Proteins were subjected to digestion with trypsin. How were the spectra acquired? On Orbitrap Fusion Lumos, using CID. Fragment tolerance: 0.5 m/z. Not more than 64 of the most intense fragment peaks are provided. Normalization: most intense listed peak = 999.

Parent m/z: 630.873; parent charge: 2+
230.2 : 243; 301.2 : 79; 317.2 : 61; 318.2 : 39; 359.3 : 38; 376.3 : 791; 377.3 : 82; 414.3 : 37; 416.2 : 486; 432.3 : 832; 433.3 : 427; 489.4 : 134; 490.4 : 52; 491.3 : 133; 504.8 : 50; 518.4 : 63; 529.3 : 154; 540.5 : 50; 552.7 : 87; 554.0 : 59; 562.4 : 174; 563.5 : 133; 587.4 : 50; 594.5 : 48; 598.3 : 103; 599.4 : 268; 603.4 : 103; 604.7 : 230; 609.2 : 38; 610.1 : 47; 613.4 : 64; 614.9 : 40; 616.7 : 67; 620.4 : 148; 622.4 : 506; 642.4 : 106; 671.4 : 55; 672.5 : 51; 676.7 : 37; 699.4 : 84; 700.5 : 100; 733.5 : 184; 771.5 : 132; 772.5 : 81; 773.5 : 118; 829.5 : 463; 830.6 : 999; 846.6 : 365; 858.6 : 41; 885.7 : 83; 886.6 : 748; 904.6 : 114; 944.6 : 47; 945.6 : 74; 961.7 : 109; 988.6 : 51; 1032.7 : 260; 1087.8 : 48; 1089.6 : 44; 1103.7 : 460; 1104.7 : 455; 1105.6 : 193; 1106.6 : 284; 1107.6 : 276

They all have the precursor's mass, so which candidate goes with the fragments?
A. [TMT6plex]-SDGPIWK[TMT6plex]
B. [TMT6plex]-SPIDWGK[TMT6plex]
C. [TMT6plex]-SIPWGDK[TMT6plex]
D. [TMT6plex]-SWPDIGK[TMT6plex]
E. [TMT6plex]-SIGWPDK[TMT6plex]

The answer is [TMT6plex]-SDGPIWK[TMT6plex], option A. b and y ions with a match: 10 for A, 7 for B, 6 for C, 5 for D and 6 for E.

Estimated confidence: fairly confident, 95%
Explained peaks: [(317.2, "b1"), (359.3, "y1-NH3"), (376.3, "y1"), (377.3, "y1 iso1"), (414.3, "b2-H2O"), (432.3, "b2"), (489.4, "b3"), (490.4, "b3 iso1"), (562.4, "y2"), (671.4, "a5"), (699.4, "b5"), (829.5, "y5"), (944.6, "y6")]